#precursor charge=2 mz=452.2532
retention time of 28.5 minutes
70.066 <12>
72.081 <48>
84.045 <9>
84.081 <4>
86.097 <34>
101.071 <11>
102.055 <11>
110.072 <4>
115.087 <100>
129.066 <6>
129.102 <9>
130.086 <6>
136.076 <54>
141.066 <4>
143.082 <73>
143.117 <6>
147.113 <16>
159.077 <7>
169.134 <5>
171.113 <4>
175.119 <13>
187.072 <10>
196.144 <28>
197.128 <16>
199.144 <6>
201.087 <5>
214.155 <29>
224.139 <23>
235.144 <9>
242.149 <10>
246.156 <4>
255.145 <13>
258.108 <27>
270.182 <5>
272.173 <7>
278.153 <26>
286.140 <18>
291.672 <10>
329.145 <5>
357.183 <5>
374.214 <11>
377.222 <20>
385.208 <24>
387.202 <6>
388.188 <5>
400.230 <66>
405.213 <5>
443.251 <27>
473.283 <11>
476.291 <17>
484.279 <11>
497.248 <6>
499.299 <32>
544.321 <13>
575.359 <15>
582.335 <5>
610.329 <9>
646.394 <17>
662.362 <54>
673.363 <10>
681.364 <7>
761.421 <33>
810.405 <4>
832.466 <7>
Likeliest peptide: AADAVVVMK
Conf.: confident, 99%
Elemental formula: C39H70N10O12S
Theoretical neutral mass: 902.4895 Da
Mass error: +2.6 ppm
Intensity explained: 45%
Bonds covered: 8 of 8
Protein: Precorrin-2 C20-methyltransferase (Pden_2535, A1B528)
Organism: Paracoccus denitrificans
Neutral mass: 902.492 Da
Annotation: 147.113 y1; 278.153 y2; 377.222 y3; 476.291 y4; 575.359 y5; 646.394 y6; 761.421 y7; 832.466 y8; 143.082 b2; 258.108 b3; 329.145 b4; 129.102 y1-H2O; 130.086 y1-NH3; 115.087 a2; 443.251 precursor-H2O++; 270.182 int(AVV); 286.140 int(DAV); 385.208 int(DAVV); 72.081 immonium V; 84.081 immonium K-NH3
Apparently also in the isolation window: QLYVGAPR, 2+, precursor 452.25. Ions: 175.119 y1; 242.149 b2; 272.173 y2; 400.230 y4; 405.213 b3; 499.299 y5; 662.362 y6

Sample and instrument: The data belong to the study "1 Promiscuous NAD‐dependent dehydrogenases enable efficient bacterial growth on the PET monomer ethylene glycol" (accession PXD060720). In terms of species, the sample is from Paracoccus denitrificans SD1. Sample details: material: cells. Enzymatic digestion was performed using trypsin. Recorded with HCD fragmentation (instrument: Orbitrap Exploris 480).